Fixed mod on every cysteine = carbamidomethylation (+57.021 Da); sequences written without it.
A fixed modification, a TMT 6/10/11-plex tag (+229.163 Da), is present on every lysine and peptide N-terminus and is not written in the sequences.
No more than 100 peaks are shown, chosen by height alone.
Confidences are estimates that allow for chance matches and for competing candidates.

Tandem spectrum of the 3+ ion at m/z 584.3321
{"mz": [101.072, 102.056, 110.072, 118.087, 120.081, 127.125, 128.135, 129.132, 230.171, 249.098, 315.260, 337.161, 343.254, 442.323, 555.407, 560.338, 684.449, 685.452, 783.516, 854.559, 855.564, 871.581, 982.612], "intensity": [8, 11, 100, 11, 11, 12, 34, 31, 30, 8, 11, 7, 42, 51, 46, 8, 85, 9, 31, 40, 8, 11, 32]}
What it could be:
* LVLEVAQHLGENTV (secure, 99%)
Modifications: only the fixed ones
Chemical formula: C75[13C]4H132N19[15N]O24
Share of listed intensity explained: 95%
Cleavages seen: 9 of 13
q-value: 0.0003
Organism: Danio rerio
Neutral mass: 1749.974 Da
Residues the ladder does not order: L9-T13
Peak identities: 101.072 = Q immonium, 102.056 = E immonium, 110.072 = H immonium, 118.087 = y1, 127.125 = reporter, 128.135 = reporter, 129.132 = reporter, 230.171 = whole tag, 315.260 = a1, 337.161 = int(AQH), 343.254 = b1, 442.323 = b2, 555.407 = b3, 560.338 = b8++, 684.449 = b4, 685.452 = b4 iso1, 783.516 = b5, 854.559 = b6, 855.564 = b6 iso1, 982.612 = b7

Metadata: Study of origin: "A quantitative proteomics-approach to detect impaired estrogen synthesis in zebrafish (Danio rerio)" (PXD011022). Organism of origin: Danio rerio. Tissue homogenized in urea/thiourea/CHAPS/TEAB; TCEP reduction, iodoacetamide alkylation, overnight trypsin digestion; TMT-6plex labelling and pooling; nanoLC gradient 5–95% acetonitrile, data-dependent acquisition on Q Exactive. Recorded for this sample: material: liver; time: 21 days exposure. The digestion used trypsin. Analysis was carried out on Q Exactive.